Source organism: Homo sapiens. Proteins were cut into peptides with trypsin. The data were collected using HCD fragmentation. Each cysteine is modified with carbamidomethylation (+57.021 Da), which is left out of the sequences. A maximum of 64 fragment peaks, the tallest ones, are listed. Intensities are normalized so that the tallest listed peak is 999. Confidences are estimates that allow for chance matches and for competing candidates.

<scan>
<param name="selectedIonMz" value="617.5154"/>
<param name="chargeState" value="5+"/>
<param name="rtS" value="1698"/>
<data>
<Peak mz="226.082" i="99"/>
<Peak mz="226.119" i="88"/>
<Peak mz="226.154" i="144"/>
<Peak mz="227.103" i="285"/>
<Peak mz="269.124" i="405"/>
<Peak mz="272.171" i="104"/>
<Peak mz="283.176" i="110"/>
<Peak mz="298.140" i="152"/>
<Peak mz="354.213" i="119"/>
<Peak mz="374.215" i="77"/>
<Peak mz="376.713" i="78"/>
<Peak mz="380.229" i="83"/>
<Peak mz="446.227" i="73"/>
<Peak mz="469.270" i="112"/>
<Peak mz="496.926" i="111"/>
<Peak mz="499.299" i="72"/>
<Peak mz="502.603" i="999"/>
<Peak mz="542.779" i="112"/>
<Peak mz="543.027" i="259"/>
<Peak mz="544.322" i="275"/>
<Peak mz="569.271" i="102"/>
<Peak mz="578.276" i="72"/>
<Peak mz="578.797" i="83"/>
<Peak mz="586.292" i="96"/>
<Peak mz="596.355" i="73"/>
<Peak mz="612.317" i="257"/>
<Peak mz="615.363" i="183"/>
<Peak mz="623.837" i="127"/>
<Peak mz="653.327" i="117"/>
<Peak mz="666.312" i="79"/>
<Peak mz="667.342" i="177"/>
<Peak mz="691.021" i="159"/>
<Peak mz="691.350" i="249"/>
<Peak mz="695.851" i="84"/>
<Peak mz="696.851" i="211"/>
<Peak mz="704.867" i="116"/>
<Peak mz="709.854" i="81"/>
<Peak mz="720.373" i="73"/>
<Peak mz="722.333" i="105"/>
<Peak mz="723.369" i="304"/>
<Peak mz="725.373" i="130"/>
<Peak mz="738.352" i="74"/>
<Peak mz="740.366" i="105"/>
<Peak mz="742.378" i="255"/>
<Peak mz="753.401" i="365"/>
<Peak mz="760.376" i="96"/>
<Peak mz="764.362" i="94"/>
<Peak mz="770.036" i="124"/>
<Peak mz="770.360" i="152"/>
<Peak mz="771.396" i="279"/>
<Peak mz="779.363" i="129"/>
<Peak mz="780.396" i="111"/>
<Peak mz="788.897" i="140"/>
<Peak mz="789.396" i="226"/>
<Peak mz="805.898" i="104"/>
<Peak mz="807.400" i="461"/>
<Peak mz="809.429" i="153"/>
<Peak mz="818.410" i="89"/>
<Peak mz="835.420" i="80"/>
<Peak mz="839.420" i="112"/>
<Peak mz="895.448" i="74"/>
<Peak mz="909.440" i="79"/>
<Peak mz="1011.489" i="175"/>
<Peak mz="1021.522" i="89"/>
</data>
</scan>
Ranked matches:
- GEPGNIGFPGPKGPTGDPGKNGDKGHAGLAGAR, very likely
Calculated mass: 3082.5333 Da
Mass error: +2.4 ppm
Backbone bonds with an ion: 12 of 32
Protein: Collagen alpha-2(I) chain (COL1A2, P08123)
Precursor neutral mass: 3082.541 Da
Order not shown by the fragments: G1-F8, P9-P14, G16-D17, G19-K20, N21-D23, G28-L29, A30-R33
Labelled peaks: 269.124 [PGN internal]; 283.176 [GPK internal]; 374.215 [y4+]; 376.713 [y8++]; 380.229 [PGPK internal]; 469.270 [y10++]; 502.603 [y16+++]; 544.322 [y6+]; 569.271 [PGKNGD internal]; 612.317 [y13++]; 615.363 [y7+]; 653.327 [b14++]; 704.867 [y15++]; 723.369 [b16-H2O++]; 753.401 [y16++]; 771.396 [y25+++]; 809.429 [y9+]; 839.420 [y18++]